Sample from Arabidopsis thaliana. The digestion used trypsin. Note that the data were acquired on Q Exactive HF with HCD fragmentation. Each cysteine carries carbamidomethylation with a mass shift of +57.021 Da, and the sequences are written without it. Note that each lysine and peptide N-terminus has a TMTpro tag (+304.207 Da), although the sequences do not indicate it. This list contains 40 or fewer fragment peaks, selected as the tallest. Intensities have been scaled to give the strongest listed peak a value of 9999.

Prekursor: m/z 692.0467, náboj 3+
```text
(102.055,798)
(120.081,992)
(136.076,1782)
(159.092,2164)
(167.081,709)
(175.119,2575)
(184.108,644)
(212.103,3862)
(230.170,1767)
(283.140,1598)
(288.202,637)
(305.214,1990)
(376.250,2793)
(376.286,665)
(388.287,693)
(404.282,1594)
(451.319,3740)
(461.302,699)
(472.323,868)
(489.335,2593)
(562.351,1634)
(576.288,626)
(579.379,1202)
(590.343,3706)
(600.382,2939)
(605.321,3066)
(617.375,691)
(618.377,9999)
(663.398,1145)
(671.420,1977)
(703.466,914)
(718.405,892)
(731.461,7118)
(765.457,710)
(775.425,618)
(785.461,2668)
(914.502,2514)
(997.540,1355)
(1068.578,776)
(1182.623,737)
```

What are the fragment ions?
- y1, 175.119
- y2, 288.202
- y4, 472.323
- y6, 600.382
- y7, 671.420
- y8, 785.461
- y9, 914.502
- b1, 376.250
- b2, 489.335
- b3, 618.377
- b4, 731.461
- y10-CH4SO, 997.540
- y11-CH4SO, 1068.578
- y12-CH4SO, 1182.623
- a4, 703.466
- int(PN-CO), 184.108
- int(PN), 212.103
- int(PNA), 283.140
- immonium E, 102.055
- cleaved tag, 305.214

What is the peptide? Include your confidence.
AIELPNAM[+15.9949]ENAGAALIR
Confidence in the match: high
Likely interfering peptide: GGADLGNGDTTCDSYTLWQK, 4+, precursor 692.59. Ions: y1 451.319, y2 579.379, b4 605.321, b5 718.405, y3 765.457, b6 775.425